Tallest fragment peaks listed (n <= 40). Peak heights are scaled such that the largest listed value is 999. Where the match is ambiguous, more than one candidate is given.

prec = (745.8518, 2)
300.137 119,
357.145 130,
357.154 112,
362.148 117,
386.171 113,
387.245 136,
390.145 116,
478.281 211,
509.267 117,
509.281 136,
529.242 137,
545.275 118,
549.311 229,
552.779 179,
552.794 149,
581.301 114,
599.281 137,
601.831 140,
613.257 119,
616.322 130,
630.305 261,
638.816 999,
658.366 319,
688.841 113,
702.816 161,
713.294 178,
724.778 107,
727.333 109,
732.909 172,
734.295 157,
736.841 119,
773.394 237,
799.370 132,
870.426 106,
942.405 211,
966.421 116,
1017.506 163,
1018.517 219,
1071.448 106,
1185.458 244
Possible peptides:
1. DVN[Deamidated]GSPFSHAPSFK (confidence 60%)
2. something unlisted (confidence 40%)
Annotation:
549.311  y5
773.394  y7
1017.506  y9
509.267  y9²⁺
552.779  y10²⁺
581.301  y11²⁺
638.816  y12²⁺
942.405  b9
630.305  y12-NH3²⁺
736.841  parent-H2O²⁺

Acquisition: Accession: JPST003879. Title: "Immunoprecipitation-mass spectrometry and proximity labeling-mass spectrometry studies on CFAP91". Biological source: Mus musculus. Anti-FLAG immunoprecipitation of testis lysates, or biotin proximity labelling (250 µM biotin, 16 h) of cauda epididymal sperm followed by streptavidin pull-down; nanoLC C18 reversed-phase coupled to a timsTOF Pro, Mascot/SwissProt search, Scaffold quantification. Experimental condition: method: nanoLC-MS/MS, timsTOF Pro. Enzymatic digestion was performed using trypsin.